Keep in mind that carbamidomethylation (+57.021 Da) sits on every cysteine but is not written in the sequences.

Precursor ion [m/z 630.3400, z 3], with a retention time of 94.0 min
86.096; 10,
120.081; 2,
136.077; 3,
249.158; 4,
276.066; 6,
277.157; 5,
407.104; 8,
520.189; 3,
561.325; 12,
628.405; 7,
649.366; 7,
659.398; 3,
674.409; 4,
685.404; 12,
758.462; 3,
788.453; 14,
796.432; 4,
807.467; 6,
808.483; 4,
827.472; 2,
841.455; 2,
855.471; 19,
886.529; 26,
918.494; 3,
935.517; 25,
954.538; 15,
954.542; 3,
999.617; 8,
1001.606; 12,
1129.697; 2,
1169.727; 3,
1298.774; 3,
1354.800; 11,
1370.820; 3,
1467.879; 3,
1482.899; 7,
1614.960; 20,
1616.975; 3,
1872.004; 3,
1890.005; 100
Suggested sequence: CDMIAEGIIGAVKEVGVK (good, 90%)
Mods: only the fixed ones
Chemical formula: C81H141N21O26S2
Calculated monoisotopic mass: 1887.9798 Da
Mass error: +9.7 ppm
Bond coverage: 9 of 17
Order taken from the database: C1-D2, G7-I8, G10-A11, K13-K18
Peak annotations: 86.096: imm L/I, 276.066: b2, 407.104: b3, 520.189: b4, 659.398: y6, 685.404: y14^2, 758.462: y7, 807.467: y16^2, 886.529: y9, 999.617: y10, 1169.727: y12, 1298.774: y13, 1482.899: y15
Likely co-fragmented peptide: YLFLPQKPYLPIGTLK, charge 3, m/z 631.04; its peaks: 277.157: b2, 628.405: y6, 1001.606: y9, 1129.697: y10, 1354.800: y12, 1614.960: y14

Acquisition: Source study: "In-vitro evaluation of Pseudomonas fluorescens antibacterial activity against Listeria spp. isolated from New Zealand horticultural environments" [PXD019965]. The sample derives from Pseudomonas fluorescens. Recorded for this sample: material: cells; medium: BHI broth; time: 24 h growth; extract: whole-cell lysate, tryptic digest. Proteins were subjected to digestion with trypsin. The instrument used was TripleTOF 6600.